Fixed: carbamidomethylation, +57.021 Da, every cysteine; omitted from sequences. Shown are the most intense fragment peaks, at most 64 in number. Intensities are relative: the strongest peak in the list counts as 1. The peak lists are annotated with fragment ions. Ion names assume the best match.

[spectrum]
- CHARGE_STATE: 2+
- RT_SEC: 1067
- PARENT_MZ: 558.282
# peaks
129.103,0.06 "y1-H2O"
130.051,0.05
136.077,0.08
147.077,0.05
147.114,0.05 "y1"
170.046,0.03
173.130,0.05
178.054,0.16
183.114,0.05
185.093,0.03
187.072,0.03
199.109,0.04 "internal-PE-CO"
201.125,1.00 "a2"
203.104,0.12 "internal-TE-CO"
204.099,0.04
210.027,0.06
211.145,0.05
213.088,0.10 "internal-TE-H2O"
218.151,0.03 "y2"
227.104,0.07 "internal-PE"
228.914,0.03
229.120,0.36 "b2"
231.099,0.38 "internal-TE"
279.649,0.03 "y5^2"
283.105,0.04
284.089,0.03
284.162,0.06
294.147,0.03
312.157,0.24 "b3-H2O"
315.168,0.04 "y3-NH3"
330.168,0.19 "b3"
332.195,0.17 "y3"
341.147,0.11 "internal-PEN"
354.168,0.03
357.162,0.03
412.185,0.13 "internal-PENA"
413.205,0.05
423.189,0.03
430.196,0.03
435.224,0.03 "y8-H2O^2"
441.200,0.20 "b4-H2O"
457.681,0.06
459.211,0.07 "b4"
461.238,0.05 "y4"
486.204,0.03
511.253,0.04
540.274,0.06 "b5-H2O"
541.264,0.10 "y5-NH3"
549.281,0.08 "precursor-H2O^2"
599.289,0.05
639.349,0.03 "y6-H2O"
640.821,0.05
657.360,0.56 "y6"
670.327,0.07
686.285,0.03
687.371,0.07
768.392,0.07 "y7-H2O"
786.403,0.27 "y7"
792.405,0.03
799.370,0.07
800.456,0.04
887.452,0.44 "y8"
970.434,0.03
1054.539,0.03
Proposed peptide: DLTEVPENAK
Estimated confidence: almost certain
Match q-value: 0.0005
Precursor neutral mass: 1114.549 Da
Stretches of unproven order: D1-L2

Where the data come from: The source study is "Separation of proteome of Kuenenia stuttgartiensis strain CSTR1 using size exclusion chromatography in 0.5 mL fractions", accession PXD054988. Source species: Candidatus Kuenenia stuttgartensis. Peptides were generated by digestion with trypsin. Instrument and fragmentation method: Orbitrap Fusion, HCD.